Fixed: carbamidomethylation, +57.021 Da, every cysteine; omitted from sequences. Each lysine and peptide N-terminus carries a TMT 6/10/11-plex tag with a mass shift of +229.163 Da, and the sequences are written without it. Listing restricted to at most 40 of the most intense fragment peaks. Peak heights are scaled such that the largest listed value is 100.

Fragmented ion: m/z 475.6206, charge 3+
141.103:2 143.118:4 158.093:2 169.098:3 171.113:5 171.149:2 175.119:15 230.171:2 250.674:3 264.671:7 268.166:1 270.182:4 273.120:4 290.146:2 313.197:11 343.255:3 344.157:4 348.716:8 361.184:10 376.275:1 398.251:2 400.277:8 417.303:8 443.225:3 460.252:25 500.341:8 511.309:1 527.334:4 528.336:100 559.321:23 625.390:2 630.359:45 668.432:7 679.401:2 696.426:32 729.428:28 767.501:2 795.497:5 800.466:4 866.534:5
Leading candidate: LGQPAVAVVADR, high, 99%
Molecular formula: C60[13C]4H110N17[15N]O18; Precursor error: +3.5 ppm; Explained intensity: 89%; Bonds covered: 11 of 11; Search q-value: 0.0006; Protein match: Fungal lipase-type domain-containing protein (CHLRE_09g390615v5, A0A2K3DE56); Residues: 178-189; Taxon: Chlamydomonas reinhardtii; Neutral mass: 1423.840 Da; Order not fixed by the main ion series: none
Interpreted peaks:
- 528.336: b3
- 630.359: y6
- 696.426: b5
- 729.428: y7
- 460.252: y4
- 559.321: y5
- 175.119: y1
- 361.184: y3
- 500.341: a3
- 400.277: b2
- 668.432: a5
- 866.534: b7
- 795.497: b6
- 171.113: int(AV)
- 143.118: int(AV-CO)
- 344.157: y3-NH3
- 270.182: int(VAV)
- 800.466: y8
- 273.120: y2-NH3
- 169.098: int(PA)
- 343.255: b1
- 443.225: y4-NH3
- 141.103: int(PA-CO)
- 679.401: b5-NH3
- 625.390: b4
- 230.171: cleaved tag
- 158.093: y1-NH3
- 767.501: a6
- 290.146: y2
- 511.309: b3-NH3
- 268.166: int(PAV)

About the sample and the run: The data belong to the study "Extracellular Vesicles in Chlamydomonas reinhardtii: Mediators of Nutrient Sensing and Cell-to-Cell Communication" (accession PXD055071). Taxon: Chlamydomonas reinhardtii. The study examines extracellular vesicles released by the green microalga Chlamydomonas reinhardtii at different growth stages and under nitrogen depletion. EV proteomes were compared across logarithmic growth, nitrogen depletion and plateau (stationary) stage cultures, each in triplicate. Recorded for this sample: material: extracellular vesicles from culture medium. Digest: trypsin. Data were collected with HCD fragmentation on Orbitrap Fusion.